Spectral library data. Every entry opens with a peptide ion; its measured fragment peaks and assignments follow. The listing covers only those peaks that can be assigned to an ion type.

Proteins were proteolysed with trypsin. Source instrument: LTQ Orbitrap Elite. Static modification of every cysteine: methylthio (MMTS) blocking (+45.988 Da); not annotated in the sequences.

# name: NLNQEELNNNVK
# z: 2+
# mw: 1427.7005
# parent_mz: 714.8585
peak_mz, Intensity, Ion
147.112, 22, y(1)
200.139, 100, a(2)
228.135, 62, b(2)
243.111, 75, NQ internal
246.179, 22, y(2)
372.151, 9, NQE internal
474.266, 18, y(4)
535.263, 10, y(9)-H2O²⁺
571.282, 8, y(5)-NH3
588.311, 40, y(5)
701.397, 42, y(6)
706.350, 21, prec-NH3²⁺
830.438, 65, y(7)
941.468, 13, y(8)-H2O
959.479, 79, y(8)
1070.516, 23, y(9)-NH3
1087.541, 47, y(9)
1184.556, 29, y(10)-NH3
1201.582, 81, y(10)
Reliability: 0.99